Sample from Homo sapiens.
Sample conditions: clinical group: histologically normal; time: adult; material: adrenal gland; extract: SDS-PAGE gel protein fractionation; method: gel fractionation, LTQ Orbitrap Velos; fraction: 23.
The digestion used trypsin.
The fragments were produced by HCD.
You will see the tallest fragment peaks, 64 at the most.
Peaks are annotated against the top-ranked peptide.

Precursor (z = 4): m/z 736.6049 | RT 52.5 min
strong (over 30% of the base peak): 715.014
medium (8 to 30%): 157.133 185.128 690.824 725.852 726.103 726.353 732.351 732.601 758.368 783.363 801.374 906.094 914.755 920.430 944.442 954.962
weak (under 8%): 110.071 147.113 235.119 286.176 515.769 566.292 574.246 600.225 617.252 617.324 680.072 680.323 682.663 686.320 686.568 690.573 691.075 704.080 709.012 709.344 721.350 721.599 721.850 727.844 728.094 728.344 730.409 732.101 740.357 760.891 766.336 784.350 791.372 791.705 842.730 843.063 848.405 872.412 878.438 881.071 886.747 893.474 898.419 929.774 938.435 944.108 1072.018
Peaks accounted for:
y17(3+) 715.01
precursor-NH3(4+) 732.35
b7 801.37
precursor-NH3(4+) 13C 732.60
y22(3+) 906.09
b7-H2O 783.36
y15(2+) 954.96
precursor-H2O(4+) 732.10
y19(3+) 13C 791.71
y7 893.47
y9(2+) 566.29
int PH 235.12
y17(2+) 1072.02
b8 898.42
y19(3+) 791.37
y16(3+) 682.66
y6 730.41
b7-NH3 784.35
y21(3+) 872.41
y23(3+) 929.77
y1 147.11
y8(2+) 515.77
y12(2+) 760.89
immonium H 110.07
y5 617.32
Best match: (carb)-LATDKNDPHLC(cam)DFIETHYLNEQVK, probability 99%
PTMs: carbamylation on the N-terminus and carbamidomethylation on C11 | Molecular formula: C128H195N35O43S | Monoisotopic mass: 2942.3869 Da | Matched intensity: 48% | Bond coverage: 14 of 23 | Protein match: Ferritin heavy chain (FTH1, P02794) | Organism: Homo sapiens